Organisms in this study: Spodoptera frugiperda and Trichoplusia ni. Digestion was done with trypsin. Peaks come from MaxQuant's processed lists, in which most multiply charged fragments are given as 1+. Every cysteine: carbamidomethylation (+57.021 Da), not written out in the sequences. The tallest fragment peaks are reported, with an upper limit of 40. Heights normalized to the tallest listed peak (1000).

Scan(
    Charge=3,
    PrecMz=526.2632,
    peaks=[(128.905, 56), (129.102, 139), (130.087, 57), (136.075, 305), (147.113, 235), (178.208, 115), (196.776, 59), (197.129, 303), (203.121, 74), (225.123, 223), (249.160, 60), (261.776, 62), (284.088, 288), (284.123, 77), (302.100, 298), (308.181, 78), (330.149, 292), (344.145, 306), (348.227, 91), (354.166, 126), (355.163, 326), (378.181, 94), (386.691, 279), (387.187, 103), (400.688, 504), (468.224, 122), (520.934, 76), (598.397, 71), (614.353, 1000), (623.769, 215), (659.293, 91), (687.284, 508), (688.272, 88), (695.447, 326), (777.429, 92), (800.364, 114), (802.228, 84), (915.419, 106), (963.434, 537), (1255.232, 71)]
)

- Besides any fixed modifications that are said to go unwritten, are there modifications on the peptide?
  No modification to report.

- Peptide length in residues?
  Residues: 13.

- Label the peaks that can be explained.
  m/z 147.113: y1
m/z 614.353: y6
m/z 777.429: y7
m/z 687.284: b5
m/z 344.145: b5^2
m/z 800.364: b6
m/z 400.688: b6^2
m/z 963.434: b7
m/z 623.769: b10^2
m/z 659.293: b11^2
m/z 129.102: y1-H2O
m/z 130.087: y1-NH3
m/z 284.123: internal PGE
m/z 355.163: internal PGEA
m/z 136.075: immonium Y

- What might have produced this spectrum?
  YDRDHLYPGEAIK [firm]

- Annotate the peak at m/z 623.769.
  m/z 623.769 is labelled b10^2, which refers to the first 10 residues (YDRDHLYPGE), charge 2+.

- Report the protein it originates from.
  Short-chain specific acyl-CoA dehydrogenase, mitochondrial (LOC113503041, A0A7E5WKI3, Trichoplusia ni), residues 57 to 69.

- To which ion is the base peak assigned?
  m/z 614.353 is due to y6, that is, the last 6 residues (PGEAIK), charge 1+.

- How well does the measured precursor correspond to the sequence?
  We calculate m/z 526.2633, so the error is -0.2 ppm.